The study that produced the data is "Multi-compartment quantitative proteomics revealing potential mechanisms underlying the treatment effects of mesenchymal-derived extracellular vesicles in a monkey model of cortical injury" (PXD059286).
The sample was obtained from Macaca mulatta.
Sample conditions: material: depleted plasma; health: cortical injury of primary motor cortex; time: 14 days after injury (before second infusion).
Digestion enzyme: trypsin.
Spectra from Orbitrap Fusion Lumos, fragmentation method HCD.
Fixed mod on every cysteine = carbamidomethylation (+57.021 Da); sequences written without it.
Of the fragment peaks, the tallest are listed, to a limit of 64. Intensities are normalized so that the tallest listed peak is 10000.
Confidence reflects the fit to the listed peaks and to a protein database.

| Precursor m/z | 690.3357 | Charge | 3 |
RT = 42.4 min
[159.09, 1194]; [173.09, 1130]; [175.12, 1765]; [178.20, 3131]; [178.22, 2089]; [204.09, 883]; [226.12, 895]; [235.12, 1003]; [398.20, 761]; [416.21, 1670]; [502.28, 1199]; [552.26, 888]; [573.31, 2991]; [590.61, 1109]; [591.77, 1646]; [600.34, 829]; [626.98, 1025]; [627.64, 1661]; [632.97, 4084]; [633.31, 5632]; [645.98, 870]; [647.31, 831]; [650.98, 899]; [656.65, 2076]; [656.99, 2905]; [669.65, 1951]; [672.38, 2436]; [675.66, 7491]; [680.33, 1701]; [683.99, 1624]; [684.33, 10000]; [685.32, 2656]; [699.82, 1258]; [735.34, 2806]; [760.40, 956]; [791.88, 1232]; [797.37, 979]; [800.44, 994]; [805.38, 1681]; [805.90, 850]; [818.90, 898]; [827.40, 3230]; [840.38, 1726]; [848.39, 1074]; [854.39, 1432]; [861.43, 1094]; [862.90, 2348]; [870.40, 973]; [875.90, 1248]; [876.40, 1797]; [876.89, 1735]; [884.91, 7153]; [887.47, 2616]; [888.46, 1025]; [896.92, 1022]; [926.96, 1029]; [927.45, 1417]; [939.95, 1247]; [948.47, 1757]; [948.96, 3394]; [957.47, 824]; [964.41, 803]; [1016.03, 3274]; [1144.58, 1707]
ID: TAKDALTSVQESQVAQQAR, carrying a calcium ion in place of two protons (+37.947 Da) at an undetermined site
Confidence in the match: 0.90
Observed mass: 2067.985 Da
Assigned peaks:
684.33,p-H2O 3+
884.91,y16 2+
633.31,y17 3+ isotope
632.97,y17 3+
948.96,y17 2+
827.40,y15 2+
573.31,y5
656.99,y18 3+ isotope
735.34,y13 2+
672.38,y6
656.65,y18 3+
876.40,y16-NH3 2+
175.12,y1
416.21,b4
591.77,b11 2+
875.90,y16-H2O 2+
939.95,y17-H2O 2+
791.88,y14 2+
502.28,y4
173.09,b2
848.39,b16 2+
800.44,y7
600.34,b6
398.20,b4-H2O